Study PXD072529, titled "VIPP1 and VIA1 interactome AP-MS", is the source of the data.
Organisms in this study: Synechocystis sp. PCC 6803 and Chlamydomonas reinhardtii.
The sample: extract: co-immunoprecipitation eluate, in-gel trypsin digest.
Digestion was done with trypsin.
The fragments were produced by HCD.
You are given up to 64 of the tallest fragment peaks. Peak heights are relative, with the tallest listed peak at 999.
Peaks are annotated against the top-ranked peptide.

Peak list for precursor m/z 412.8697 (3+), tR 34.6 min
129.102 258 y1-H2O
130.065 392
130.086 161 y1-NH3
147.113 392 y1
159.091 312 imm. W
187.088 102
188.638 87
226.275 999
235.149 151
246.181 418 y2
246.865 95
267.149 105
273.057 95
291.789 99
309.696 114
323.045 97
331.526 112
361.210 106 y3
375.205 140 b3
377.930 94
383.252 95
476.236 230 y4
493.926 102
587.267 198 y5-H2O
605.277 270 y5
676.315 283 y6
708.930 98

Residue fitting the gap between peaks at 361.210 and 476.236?
Measured gap 115.026 versus residue mass 115.027: a match to aspartate (D).

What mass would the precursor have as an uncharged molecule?
(m/z − 1.00728) × 3 = 1235.587 Da.

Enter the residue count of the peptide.
The peptide is 10 residues long.

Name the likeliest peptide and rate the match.
M(+15.99)KVWAEDDVK
Conf.: firm, 99%

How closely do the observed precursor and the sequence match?
Calculated m/z 412.8692 implies an error of +1.3 ppm.

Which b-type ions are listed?
b3.

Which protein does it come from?
60S ribosomal protein L18a (CHLRE_01g047750v5, A8HN50, Chlamydomonas reinhardtii), residues 32 to 41.

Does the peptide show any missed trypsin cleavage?
1 found, after K2.